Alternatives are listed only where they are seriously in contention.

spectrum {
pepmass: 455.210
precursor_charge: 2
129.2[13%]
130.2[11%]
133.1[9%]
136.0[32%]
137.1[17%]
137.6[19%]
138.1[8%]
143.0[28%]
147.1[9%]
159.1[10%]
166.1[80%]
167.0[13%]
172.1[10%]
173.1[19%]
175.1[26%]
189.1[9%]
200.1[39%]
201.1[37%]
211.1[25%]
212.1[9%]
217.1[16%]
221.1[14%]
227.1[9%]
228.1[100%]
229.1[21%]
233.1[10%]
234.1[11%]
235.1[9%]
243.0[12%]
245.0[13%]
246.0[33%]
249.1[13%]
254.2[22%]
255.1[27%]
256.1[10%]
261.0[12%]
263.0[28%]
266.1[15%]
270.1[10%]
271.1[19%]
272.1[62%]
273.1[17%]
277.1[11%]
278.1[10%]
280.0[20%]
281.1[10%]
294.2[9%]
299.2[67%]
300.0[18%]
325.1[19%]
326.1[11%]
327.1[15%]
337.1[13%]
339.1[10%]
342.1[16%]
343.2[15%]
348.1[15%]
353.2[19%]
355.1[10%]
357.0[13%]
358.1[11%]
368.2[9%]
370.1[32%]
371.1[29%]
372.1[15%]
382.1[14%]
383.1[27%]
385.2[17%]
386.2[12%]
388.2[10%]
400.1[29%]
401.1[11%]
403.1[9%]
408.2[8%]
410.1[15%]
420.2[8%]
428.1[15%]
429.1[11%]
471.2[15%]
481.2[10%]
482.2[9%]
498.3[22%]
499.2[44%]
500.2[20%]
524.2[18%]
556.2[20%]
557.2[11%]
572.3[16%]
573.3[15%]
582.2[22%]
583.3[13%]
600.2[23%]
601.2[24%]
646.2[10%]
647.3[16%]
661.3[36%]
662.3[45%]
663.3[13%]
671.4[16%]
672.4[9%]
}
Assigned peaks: b2 228.1 | y1 166.1 | b3 299.2 | b5 499.2 | a2 200.1 | b4 370.1 | y2 280.0 | b5 13C 500.2 | b4-NH3 353.2 | b5-H2O 481.2
Rank 1: VQAAEMNF
Certainty: 0.98
PTMs: none | Cleavages seen: 6 of 7 | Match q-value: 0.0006 | Protein match: Cytochrome f (petA, Q114L7) | Measured neutral mass: 908.405 Da | Order taken from the database: V1-Q2

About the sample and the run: Derived from Trichodesmium erythraeum IMS101. Recorded for this sample: strain: IMS101. For digestion, trypsin was used. Note that the instrument was Orbitrap Fusion. Fragment m/z values are accurate only to about 0.5.